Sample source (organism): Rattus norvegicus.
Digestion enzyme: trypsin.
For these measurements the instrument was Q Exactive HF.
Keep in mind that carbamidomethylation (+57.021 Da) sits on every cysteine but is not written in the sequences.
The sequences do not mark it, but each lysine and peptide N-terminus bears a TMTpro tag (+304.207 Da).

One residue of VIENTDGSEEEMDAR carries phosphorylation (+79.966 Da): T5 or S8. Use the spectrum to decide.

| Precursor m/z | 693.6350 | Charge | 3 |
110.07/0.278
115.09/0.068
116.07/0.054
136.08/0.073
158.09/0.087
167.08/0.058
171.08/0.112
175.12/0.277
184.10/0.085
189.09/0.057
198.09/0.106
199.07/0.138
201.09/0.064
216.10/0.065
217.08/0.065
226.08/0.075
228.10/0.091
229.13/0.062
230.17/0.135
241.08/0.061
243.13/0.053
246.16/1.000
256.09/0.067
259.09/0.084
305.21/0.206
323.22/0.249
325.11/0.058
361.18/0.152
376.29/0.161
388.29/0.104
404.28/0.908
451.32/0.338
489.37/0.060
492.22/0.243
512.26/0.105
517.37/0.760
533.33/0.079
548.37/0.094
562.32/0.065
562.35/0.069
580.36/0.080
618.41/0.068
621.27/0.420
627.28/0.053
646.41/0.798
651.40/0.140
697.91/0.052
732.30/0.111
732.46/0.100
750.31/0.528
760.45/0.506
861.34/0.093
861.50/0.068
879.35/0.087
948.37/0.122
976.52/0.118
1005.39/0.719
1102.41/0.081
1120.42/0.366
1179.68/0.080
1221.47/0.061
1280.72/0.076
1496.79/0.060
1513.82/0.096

The modification is placed on S8, which gives VIENTDGS(ph)EEEMDAR. What is seen for b5 at 861.50 and b6 at 976.52 fits S8 and does not fit T5.

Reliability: high, 99%
Labelled peaks:
  246.16 y2
  404.28 b1
  646.41 b3
  517.37 b2
  1005.39 y9-H3PO4
  750.31 y6
  760.45 b4
  621.27 y5
  1120.42 y10-H3PO4
  175.12 y1
  492.22 y4
  305.21 cleaved tag
  376.29 a1
  361.18 y3
  199.07 int TD-H2O
  948.37 y8-H3PO4
  976.52 b6
  732.30 y6-H2O
  198.09 int NT-H2O
  732.46 a4
  861.34 y7-H2O
  879.35 y7
  158.09 y1-NH3
  259.09 int EE
  618.41 a3
  861.50 b5
  216.10 int NT
  217.08 int TD
  229.13 y2-NH3
  1221.47 y11-H3PO4
  241.08 int EE-H2O
  489.37 a2
  189.09 int TD-CO
  243.13 int IE